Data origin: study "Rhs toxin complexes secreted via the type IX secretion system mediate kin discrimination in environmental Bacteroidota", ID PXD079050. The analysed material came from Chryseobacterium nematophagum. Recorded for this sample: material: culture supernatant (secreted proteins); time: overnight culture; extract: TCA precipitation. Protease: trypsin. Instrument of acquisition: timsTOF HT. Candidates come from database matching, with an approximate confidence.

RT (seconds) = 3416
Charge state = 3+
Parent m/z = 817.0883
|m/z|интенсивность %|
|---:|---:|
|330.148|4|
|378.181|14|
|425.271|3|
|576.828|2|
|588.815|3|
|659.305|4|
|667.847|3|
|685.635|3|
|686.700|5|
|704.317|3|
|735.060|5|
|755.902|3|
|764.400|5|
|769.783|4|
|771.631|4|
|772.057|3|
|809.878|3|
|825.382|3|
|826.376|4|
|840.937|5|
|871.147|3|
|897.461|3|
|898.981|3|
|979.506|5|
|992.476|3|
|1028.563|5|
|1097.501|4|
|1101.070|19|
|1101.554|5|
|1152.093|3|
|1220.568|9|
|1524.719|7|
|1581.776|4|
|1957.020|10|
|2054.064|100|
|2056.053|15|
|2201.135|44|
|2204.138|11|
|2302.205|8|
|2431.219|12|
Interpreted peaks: 764.400 (y7) | 576.828 (y10 2+ +KIF) | 1581.776 (y14) | 840.937 (y15 2+ +V) | 1957.020 (y17 +YL) | 2054.064 (y18 +P) | 2201.135 (y19 +F) | 1101.070 (y19 2+) | 2302.205 (y20 +T) | 1101.554 (b19 2+) | 1152.093 (b20 2+ +T) | 378.181 (b3-H2O) | 2056.053 (b17-H2O)
Top candidate: FTFPYLVDEGQKIFPQYGATK [very strong, 99%]
Formula: C118H169N25O32 | Calculated mass: 2448.2365 Da | Intensity explained: 67% | Bond coverage: 10 of 20 | Residues the ladder does not order: Y5-L6, D8-Q11, K12-F14, P15-A19